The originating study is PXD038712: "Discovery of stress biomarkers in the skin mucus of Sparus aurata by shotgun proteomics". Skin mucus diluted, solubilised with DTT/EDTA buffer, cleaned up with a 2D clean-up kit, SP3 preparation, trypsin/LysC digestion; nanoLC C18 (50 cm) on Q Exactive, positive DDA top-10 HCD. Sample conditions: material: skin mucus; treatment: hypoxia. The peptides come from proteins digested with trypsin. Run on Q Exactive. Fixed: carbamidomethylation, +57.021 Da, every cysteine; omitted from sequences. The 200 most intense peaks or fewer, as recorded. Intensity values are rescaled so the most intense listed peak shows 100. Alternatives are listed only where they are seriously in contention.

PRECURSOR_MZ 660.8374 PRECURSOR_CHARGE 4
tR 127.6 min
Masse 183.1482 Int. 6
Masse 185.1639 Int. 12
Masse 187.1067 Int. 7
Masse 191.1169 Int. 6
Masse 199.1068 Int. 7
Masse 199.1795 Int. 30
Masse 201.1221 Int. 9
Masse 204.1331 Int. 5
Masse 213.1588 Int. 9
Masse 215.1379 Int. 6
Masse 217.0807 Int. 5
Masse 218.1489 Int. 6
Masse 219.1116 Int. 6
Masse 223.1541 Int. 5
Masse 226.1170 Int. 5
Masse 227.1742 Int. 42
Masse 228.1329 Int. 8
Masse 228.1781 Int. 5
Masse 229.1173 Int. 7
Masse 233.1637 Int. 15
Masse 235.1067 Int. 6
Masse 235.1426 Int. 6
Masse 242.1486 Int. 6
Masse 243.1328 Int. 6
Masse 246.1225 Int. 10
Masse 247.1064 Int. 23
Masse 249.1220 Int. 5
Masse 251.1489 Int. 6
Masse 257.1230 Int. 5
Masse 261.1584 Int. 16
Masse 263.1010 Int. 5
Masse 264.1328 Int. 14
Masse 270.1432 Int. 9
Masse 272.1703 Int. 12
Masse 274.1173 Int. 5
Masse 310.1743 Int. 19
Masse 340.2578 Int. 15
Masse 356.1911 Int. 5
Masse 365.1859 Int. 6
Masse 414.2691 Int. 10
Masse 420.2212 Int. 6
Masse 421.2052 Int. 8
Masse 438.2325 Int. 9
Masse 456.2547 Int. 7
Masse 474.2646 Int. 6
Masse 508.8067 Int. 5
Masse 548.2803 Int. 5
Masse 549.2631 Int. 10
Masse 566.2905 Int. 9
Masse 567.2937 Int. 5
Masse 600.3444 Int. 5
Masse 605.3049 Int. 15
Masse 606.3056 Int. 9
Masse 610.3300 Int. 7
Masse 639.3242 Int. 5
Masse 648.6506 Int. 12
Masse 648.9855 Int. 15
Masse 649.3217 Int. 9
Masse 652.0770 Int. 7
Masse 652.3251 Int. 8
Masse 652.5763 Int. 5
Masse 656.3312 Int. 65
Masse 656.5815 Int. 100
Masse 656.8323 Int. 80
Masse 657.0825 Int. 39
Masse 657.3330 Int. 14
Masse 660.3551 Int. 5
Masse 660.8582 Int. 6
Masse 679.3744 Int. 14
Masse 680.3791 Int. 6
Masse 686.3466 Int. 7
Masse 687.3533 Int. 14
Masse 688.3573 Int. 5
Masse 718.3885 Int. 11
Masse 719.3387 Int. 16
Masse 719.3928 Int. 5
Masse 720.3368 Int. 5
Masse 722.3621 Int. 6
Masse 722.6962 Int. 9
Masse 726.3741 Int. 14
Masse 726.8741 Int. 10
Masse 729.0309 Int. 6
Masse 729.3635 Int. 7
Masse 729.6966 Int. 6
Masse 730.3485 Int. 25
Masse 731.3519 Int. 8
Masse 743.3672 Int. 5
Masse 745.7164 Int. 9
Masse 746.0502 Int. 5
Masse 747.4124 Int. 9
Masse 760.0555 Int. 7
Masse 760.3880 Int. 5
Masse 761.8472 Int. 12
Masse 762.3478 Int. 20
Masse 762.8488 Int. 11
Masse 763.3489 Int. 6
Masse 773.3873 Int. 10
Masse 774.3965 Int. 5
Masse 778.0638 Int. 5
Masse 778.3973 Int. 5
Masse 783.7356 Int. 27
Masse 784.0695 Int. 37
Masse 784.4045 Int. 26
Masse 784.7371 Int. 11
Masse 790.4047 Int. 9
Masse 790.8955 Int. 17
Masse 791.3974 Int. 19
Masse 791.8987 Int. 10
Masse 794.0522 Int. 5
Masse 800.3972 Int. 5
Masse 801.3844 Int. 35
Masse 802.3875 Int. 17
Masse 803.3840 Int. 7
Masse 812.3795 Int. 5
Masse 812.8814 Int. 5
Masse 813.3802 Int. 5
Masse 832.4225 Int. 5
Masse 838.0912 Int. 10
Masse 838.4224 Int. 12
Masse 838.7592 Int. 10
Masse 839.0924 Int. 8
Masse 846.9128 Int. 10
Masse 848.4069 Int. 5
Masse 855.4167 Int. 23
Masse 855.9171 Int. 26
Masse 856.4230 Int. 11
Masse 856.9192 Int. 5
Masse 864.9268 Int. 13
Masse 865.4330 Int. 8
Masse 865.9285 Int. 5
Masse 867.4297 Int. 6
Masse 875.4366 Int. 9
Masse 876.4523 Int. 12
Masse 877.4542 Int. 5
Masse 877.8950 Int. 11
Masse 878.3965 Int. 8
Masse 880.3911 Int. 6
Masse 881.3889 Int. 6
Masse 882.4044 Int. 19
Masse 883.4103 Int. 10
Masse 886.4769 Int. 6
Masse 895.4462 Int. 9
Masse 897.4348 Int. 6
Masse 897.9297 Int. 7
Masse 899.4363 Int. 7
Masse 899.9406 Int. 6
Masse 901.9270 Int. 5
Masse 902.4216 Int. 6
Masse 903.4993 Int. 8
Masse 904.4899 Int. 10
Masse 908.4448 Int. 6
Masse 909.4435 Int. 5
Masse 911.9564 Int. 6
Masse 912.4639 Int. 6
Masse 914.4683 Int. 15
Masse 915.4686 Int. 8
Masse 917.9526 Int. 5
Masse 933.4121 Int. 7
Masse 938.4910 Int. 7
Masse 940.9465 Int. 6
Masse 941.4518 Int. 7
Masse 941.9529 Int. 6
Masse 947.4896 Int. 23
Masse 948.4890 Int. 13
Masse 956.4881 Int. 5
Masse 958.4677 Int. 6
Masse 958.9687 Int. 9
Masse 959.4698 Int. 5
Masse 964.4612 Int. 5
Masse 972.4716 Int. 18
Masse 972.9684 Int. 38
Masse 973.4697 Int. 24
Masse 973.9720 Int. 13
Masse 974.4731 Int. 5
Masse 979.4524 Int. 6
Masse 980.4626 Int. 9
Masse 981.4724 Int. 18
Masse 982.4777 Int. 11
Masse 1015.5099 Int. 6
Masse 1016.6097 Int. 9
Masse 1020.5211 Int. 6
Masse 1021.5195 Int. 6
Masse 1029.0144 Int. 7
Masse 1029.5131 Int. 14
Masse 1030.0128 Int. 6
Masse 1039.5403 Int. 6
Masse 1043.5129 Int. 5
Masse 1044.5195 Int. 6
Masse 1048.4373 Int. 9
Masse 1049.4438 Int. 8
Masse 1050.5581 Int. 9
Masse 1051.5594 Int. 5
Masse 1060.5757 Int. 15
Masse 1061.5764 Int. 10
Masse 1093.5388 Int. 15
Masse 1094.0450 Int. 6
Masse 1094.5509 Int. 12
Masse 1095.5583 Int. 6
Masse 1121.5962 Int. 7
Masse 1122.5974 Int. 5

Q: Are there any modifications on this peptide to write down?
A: The answer is no.

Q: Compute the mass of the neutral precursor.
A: The value is 2639.320 Da, the product of (m/z − 1.00728) and 4.

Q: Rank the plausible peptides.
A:
1) QYAIRDALEEGRLTESELQQYK - near certain, 99%

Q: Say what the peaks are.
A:
215.1379 → internal-LT
217.0807 → internal-ES
235.1067 → internal-YA
242.1486 → internal-LQ
243.1328 → internal-LE
257.1230 → internal-QQ
264.1328 → a2
274.1173 → b2-H2O
310.1743 → y2
365.1859 → b6-H2O 2+
420.2212 → y3-H2O
421.2052 → y3-NH3
438.2325 → y3
456.2547 → internal-AIRD
548.2803 → y4-H2O
549.2631 → y4-NH3
566.2905 → y4
567.2937 → y4 isotope
656.3312 → precursor-H2O 4+
656.5815 → precursor-NH3 4+
656.8323 → precursor-NH3 4+ isotope
657.0825 → precursor-NH3 4+ 2nd isotope
657.3330 → precursor-NH3 4+ 3rd isotope
679.3744 → y5
680.3791 → y5 isotope
722.3621 → y18 3+
722.6962 → y18 3+ isotope
726.3741 → y12 2+
726.8741 → y12 2+ isotope
730.3485 → b6-NH3
731.3519 → b6-NH3 isotope
760.0555 → y19 3+
760.3880 → y19 3+ isotope
783.7356 → y20 3+
784.0695 → y20 3+ isotope
784.4045 → y20 3+ 2nd isotope
784.7371 → y20 3+ 3rd isotope
790.4047 → y6-H2O
790.8955 → y13 2+
791.3974 → y13 2+ isotope
791.8987 → y13 2+ 2nd isotope
800.3972 → b7-H2O
801.3844 → b7-NH3
802.3875 → b7-NH3 isotope
803.3840 → b7-NH3 2nd isotope
838.0912 → y21 3+
838.4224 → y21 3+ isotope
838.7592 → y21 3+ 2nd isotope
839.0924 → y21 3+ 3rd isotope
855.4167 → y14 2+
855.9171 → y14 2+ isotope
856.4230 → y14 2+ 2nd isotope
856.9192 → y14 2+ 3rd isotope
864.9268 → b15-NH3 2+
865.4330 → b15-NH3 2+ isotope
865.9285 → b15-NH3 2+ 2nd isotope
895.4462 → y7
908.4448 → b16-NH3 2+
911.9564 → y15 2+
912.4639 → y15 2+ isotope
914.4683 → b8-NH3
915.4686 → b8-NH3 isotope
972.4716 → b17-H2O 2+
972.9684 → b17-NH3 2+
973.4697 → b17-NH3 2+ isotope
973.9720 → b17-NH3 2+ 2nd isotope
974.4731 → b17-NH3 2+ 3rd isotope
981.4724 → b17 2+
1029.0144 → b18-H2O 2+
1029.5131 → b18-NH3 2+
1030.0128 → b18-NH3 2+ isotope
1043.5129 → b9-NH3
1093.5388 → b19-NH3 2+
1094.0450 → b19-NH3 2+ isotope
1094.5509 → b19-NH3 2+ 2nd isotope

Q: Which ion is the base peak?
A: That peak, m/z 656.5815, is precursor-NH3 4+: the whole peptide after loss of ammonia.

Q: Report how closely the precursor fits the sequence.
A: Referenced to the computed m/z of 660.8371, the error is +0.5 ppm.